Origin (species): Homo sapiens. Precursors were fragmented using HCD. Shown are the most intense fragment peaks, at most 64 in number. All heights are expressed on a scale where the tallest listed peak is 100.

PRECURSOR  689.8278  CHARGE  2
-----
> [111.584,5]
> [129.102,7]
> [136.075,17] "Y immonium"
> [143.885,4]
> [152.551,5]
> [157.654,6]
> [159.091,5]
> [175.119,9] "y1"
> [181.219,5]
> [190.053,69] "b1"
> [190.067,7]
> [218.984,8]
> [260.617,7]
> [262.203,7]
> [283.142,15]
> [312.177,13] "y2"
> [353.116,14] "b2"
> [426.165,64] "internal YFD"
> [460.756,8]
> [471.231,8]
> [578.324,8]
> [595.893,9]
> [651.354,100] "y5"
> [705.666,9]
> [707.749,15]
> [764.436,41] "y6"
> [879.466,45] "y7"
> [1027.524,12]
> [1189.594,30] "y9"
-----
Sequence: [Acetyl]-M[Oxidation]YFDIPLEHR
Certainty: high, 99%
Runners-up: n/a
Calculated mass: 1377.6387 Da
Error: +1.7 ppm
Intensity explained: 73%
Cleavages seen: 7 of 9
Source protein: Factor associated with metabolism and energy (CCDC198, Q9NVL8)
Organism: Homo sapiens
Observed mass: 1377.641 Da